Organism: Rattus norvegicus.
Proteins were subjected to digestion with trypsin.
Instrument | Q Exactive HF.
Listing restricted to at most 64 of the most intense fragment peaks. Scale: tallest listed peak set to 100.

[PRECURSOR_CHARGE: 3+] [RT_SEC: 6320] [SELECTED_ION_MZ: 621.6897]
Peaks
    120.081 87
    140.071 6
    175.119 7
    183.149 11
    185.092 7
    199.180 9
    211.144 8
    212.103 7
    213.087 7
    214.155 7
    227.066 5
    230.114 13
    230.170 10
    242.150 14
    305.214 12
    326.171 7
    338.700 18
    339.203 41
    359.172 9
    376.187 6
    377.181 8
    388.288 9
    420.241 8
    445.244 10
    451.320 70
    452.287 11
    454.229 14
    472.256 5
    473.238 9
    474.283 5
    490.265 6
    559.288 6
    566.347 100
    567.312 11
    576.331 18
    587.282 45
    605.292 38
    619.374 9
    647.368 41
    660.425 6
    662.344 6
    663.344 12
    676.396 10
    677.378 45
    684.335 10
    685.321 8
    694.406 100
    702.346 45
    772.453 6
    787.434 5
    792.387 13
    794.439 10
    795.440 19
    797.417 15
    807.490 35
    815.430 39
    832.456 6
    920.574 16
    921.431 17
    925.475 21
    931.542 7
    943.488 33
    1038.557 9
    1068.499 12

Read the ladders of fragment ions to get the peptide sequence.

The 3+ precursor at m/z 621.6897 corresponds to a neutral mass of 1862.047 Da.

Start at 19.018 (water plus a proton) and follow the y series from the C-terminus:
y1 451.320: +432.302 = K(+304.21)
y2 566.347: +115.027 = D
y3 694.406: +128.059 = Q
y4 807.490: +113.084 = L/I
y5 920.574: +113.084 = L/I
Last y -> MH+ (whole peptide): 942.48 = a stretch of undetermined residues

b fragments, read from the N-terminus, starting with one proton (1.007):
b2 230.114: +229.107 = possibly Q + T
b3 377.181: +147.067 = F
b4 490.265: +113.084 = L/I
b5 605.292: +115.027 = D
b6 702.346: +97.054 = P
b7 815.430: +113.084 = L/I
b8 943.488: +128.058 = Q

Combined: [229.107 Da]FLDPLQLLQDK(tmtpro). These steps give only the mass of each gap. Any L could be I.

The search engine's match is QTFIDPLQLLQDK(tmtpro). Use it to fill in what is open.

229.107: QT, 229.106 by calculation
Calculated mass 1862.047 Da; observed 1862.047 Da.

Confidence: 99%
Ion assignments: y2 = 566.35, y3 = 694.41, imm. F = 120.08, y1 = 451.32, y3-NH3 = 677.38, b6 = 702.35, b5-H2O = 587.28, internal PLQ = 339.20, b7 = 815.43, b5 = 605.29, y4 = 807.49, b8 = 943.49, b8-H2O = 925.48, y3-H2O++ = 338.70, y5 = 920.57, b7-H2O = 797.42, internal DPLQ = 454.23, internal LQ = 242.15, b2 = 230.11, intact tag = 305.21, internal PLQL = 452.29, internal PL-CO = 183.15, b6-H2O = 684.34, y3-H2O = 676.40, b3-H2O = 359.17, b4-NH3 = 473.24, b9-H2O = 1038.56, b3 = 377.18, internal PL = 211.14, b6-NH3 = 685.32, internal LQ-CO = 214.16, b2-H2O = 212.10, b2-NH3 = 213.09, internal IDP = 326.17, b4 = 490.27, internal FID = 376.19, a7 = 787.43, b4-H2O = 472.26